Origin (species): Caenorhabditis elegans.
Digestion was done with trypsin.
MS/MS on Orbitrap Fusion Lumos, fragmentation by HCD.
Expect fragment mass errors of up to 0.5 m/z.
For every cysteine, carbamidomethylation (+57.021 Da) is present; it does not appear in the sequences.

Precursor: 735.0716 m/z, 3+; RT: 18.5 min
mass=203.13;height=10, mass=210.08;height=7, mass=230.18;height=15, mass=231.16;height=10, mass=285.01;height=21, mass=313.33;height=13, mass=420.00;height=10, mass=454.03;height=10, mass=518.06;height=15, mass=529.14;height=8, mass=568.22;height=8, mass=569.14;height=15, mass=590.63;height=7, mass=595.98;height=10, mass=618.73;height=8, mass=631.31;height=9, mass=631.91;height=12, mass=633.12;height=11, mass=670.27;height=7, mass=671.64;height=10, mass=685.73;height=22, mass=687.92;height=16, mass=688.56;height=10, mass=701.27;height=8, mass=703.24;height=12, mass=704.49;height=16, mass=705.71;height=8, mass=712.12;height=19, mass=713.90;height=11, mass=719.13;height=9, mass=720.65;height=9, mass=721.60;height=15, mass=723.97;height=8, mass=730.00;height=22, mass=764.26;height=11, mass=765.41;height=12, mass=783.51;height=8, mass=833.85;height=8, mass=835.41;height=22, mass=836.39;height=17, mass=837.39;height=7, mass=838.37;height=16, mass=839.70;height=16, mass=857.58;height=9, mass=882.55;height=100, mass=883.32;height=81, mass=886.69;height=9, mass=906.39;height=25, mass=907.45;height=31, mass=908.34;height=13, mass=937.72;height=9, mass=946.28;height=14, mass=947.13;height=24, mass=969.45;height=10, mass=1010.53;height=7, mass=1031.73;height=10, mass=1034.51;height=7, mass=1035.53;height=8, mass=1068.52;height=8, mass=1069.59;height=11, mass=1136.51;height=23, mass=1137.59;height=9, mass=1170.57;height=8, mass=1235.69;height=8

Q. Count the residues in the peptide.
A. The peptide is 21 residues long.

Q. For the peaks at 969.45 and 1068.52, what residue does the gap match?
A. The distance between the peaks is 99.07, which fits the residue mass of valine (V), 99.07.

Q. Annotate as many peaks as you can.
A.
| m/z | ion |
|---|---|
| 764.26 | y6 |
| 835.41 | y7 |
| 906.39 | y8 |
| 1034.51 | y9 |
| 568.22 | y10^2 |
| 719.13 | y13^2 |
| 833.85 | y15^2 |
| 946.28 | y17^2 |
| 631.31 | y17^3 |
| 687.92 | y19^3 |
| 313.33 | b4 |
| 838.37 | b9 |
| 420.00 | b9^2 |
| 969.45 | b10 |
| 1068.52 | b11 |
| 720.65 | b15^2 |

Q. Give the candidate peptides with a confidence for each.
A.
1) AAGLKPTQAMVTKAAGQEFKR (near certain)

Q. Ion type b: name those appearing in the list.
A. b4, b9, b10, b11 and b15.

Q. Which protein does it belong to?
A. Myosin, essential light chain (mlc-3, P53014), residues 35 to 55.

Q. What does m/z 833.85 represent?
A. Peak at m/z 833.85, assigned y15^2: the last 15 residues (TQAMVTKAAGQEFKR), charge 2+.

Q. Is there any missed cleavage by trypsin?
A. The missed-cleavage count is 2, with no cut after K13 and K20.